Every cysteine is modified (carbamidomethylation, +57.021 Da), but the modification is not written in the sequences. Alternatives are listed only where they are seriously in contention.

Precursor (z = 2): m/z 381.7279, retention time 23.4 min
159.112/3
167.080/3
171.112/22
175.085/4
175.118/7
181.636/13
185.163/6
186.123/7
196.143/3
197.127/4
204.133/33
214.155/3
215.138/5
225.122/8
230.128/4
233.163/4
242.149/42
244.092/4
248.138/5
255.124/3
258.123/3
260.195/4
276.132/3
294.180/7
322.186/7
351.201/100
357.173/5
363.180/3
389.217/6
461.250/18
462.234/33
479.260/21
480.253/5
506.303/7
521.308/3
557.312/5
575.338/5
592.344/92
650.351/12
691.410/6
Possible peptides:
* AVLQFGK | 99%
Modifications: none | Chemical formula: C36H59N9O9 | Monoisotopic mass: 761.4436 Da | Precursor mass error: -3.0 ppm | Explained intensity: 74% | Cleavages seen: 5 of 6 | Species: Saccharomyces cerevisiae
Marked peaks:
| m/z | ion |
|---|---|
| 171.112 | b2+ |
| 186.123 | y2-H2O+ |
| 204.133 | y2+ |
| 214.155 | internal-LQ-CO |
| 242.149 | internal-LQ |
| 248.138 | internal-QF-CO |
| 276.132 | internal-QF |
| 351.201 | y3+ |
| 389.217 | internal-LQF |
| 461.250 | y4-H2O+ |
| 462.234 | y4-NH3+ |
| 479.260 | y4+ |
| 592.344 | y5+ |
| 691.410 | y6+ |

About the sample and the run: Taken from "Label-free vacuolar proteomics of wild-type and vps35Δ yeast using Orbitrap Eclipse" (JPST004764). Organism of origin: Saccharomyces cerevisiae. Experimental condition: strain: BY4741; material: isolated vacuoles; genotype: vps35 deletion; time: stationary phase. Enzymatic digestion was performed using trypsin. MS/MS on Orbitrap Eclipse, fragmentation by HCD.